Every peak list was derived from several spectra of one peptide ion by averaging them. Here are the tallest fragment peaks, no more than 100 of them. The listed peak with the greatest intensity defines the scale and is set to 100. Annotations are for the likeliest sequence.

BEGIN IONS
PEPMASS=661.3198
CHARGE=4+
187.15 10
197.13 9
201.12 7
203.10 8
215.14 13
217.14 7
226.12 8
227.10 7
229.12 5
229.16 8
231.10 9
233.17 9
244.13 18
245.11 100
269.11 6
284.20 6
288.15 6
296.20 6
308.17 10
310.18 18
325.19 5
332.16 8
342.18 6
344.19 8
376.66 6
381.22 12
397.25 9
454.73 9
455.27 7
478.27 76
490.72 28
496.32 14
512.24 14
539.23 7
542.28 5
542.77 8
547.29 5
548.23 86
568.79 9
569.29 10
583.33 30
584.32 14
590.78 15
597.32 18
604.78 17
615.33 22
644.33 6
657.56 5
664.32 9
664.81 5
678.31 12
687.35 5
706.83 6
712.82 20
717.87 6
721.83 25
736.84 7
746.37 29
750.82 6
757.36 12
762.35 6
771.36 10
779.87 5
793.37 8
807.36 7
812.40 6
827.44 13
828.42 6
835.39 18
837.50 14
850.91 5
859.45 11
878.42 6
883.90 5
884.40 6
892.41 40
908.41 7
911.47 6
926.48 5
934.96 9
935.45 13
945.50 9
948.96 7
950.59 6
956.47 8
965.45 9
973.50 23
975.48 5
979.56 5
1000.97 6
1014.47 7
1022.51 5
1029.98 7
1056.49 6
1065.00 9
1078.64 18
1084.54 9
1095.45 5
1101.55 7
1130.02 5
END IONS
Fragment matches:
mz,ion
310.18,y2
381.22,y3
478.27,y4
615.33,y5
308.17,y5++
746.37,y6
859.45,y7
973.50,y8
1101.55,y9
644.33,y11++
717.87,y12++
908.41,y15++
1065.00,y18++
284.20,b3
956.47,y8-NH3
1084.54,y9-NH3
542.77,y9-NH3++
1056.49,y18-NH3++
332.16,internal PAY
342.18,internal VQN
344.19,internal LTE
455.27,internal VQNL
Likeliest peptide: GLLTEAELDDIFSVQNLMHPAYK + a potassium ion in place of a proton (+37.956 Da) (site open)
ID confidence: 99%
From protein: Aspartate ammonia-lyase (aspA, P0AC38)
Protein positions: 446-468

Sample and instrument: Sampled organism(s): Escherichia coli. The fragments were produced by HCD.